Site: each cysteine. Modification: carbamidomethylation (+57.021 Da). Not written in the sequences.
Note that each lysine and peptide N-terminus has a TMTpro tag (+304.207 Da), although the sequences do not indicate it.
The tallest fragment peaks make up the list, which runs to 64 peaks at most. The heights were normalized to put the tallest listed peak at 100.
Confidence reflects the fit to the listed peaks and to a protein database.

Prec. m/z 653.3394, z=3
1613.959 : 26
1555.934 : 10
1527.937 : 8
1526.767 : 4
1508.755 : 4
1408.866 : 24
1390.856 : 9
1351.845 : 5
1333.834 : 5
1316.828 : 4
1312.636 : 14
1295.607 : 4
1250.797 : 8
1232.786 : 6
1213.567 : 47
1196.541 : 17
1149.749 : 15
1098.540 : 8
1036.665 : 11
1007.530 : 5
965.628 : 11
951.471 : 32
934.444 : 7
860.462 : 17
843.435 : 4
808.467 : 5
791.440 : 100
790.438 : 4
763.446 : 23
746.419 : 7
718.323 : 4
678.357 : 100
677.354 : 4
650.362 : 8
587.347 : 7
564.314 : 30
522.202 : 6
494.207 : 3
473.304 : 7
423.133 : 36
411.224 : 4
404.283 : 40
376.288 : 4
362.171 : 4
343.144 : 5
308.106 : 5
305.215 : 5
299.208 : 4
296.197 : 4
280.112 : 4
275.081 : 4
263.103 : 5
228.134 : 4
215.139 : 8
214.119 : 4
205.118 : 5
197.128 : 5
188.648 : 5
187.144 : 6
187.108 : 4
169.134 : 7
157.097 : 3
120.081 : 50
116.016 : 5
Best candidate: VCNICFDVLTLGGVS (confidence 0.99)
Modified residues: only the fixed ones; Calculated monoisotopic mass: 1956.9974 Da; Explained intensity: 71%
Peak assignments: 205.118 y2, 404.283 b1, 564.314 b2, 678.357 b3, 791.440 b4, 951.471 b5, 1098.540 b6, 1213.567 b7, 1312.636 b8, 1526.767 b10, 187.108 y2-H2O, 934.444 b5-NH3, 1196.541 b7-NH3, 1295.607 b8-NH3, 1508.755 b10-H2O, 376.288 a1, 650.362 a3, 763.446 a4, 157.097 internal GV, 187.144 internal LT-CO, 197.128 internal LT-H2O, 214.119 internal GGV, 215.139 internal LT, 228.134 internal NI, 263.103 internal FD, 275.081 internal CN, 280.112 internal CF-CO, 308.106 internal CF, 362.171 internal FDV, 423.133 internal CFD, 522.202 internal CFDV, 120.081 imm(F), 305.215 tag ion

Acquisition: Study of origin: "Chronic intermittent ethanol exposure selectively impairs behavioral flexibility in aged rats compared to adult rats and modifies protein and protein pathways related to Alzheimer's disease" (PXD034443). The sample originates from Rattus norvegicus. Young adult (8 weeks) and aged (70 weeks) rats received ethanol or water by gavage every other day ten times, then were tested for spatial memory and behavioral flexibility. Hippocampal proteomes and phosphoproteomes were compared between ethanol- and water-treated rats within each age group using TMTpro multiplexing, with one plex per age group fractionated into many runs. Conditions of this sample: material: hippocampus; time: young adult (8 weeks old at start); tmt mix: ethanol gavage and water gavage rats; fraction: 10. Digest: trypsin. The measurements were made on Q Exactive HF.